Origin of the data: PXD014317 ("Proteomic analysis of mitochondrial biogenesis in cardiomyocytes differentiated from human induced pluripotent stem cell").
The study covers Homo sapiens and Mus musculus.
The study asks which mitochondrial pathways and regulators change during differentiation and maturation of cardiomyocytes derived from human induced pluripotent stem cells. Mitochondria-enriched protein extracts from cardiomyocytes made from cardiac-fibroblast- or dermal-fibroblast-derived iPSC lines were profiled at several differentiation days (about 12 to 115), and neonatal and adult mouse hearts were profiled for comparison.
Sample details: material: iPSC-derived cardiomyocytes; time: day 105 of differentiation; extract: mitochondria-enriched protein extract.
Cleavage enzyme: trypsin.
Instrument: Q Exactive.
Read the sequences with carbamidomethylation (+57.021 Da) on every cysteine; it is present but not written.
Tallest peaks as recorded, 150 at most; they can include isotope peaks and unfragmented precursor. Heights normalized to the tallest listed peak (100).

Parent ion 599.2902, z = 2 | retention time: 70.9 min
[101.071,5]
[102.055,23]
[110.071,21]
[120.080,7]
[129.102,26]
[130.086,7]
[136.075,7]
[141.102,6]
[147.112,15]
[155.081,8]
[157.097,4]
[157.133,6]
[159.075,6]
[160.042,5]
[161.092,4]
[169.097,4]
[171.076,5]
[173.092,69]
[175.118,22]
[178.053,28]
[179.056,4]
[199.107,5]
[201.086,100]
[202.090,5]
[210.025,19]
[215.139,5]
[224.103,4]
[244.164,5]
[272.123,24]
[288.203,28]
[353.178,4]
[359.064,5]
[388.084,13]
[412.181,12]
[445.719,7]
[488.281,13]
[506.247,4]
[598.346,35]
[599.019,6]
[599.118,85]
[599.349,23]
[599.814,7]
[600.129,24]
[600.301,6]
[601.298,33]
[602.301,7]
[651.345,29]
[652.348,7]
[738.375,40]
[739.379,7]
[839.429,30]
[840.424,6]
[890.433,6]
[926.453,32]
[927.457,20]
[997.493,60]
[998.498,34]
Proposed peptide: AEASTSYAELR
Conf.: 0.99
Theoretical neutral mass: 1196.5673 Da
Error: -1.2 ppm
Matched intensity: 54%
Taxon: Homo sapiens
Measured neutral mass: 1196.566 Da
Peak identities: y(1) +R 175.12; y(2) +L 288.20; y(4) +AE 488.28; y(5) +Y 651.35; y(6) +S 738.38; y(7) +T 839.43; y(8) +S 926.45; y(9) +A 997.49; b(2) +AE 201.09; b(3) +A 272.12; a(2) 173.09; int AS 159.08; immonium E 102.06; immonium Y 136.08; b(2)+i 202.09; y(5)+i 652.35; y(6)+i 739.38; y(8)+i 927.46; y(9)+i 998.50